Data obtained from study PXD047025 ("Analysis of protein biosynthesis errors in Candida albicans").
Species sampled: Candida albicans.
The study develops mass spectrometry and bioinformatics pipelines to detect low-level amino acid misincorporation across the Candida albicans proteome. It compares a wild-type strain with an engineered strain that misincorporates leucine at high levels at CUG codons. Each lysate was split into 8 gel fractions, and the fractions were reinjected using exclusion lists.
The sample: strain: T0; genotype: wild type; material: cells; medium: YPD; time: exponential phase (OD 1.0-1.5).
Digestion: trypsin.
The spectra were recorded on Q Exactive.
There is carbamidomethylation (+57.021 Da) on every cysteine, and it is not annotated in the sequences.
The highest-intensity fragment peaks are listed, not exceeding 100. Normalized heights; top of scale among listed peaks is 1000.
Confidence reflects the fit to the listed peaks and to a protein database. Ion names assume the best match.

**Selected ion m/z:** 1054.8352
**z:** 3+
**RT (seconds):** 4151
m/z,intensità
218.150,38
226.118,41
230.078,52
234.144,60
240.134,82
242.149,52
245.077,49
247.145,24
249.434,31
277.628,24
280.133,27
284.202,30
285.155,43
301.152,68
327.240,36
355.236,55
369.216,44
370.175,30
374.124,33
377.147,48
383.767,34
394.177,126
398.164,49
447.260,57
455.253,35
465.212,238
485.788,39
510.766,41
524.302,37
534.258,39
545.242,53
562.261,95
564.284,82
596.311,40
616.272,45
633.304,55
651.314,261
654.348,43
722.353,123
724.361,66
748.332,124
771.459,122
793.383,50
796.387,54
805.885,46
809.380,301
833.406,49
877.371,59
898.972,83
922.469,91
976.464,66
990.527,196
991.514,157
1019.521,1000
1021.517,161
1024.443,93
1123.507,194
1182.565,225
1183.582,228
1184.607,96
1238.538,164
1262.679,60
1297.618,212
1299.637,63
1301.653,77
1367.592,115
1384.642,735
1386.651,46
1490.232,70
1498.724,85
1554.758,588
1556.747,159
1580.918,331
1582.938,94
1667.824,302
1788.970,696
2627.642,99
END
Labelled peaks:
234.144: y2+ +SK
394.177: y3+ +C
465.212: y4+ +A
564.284: y5+ +V
651.314: y6+ +S
722.353: y7+ +A
809.380: y8+ +S
922.469: y9+ +L
1019.521: y10+ +P
1182.565: y11+ +Y
1297.618: y12+ +D
1384.642: y13+ +S
1554.758: y15+ +GL
1667.824: y16+ +I
301.152: b3+ +GKD
562.261: b5+ +NF
633.304: b6+ +A
748.332: b7+ +D
877.371: b8+ +E
1024.443: b9+ +F
1123.507: b10+ +V
1238.538: b11+ +D
1367.592: b12+ +E
833.406: b15++ +KIG
377.147: y3-NH3+
398.164: b4-NH3+
545.242: b5-NH3+
616.272: b6-NH3+
230.078: int DN
245.077: int DE
247.145: int FV
369.216: int PLSA
Top hit: GKDNFADEFVDEKIGLSDYPLSASVACSK
Conf.: confident, 99%
Other contenders: nothing close
Error: -0.8 ppm; Backbone bonds with an ion: 24 of 28; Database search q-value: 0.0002; Observed mass: 3161.484 Da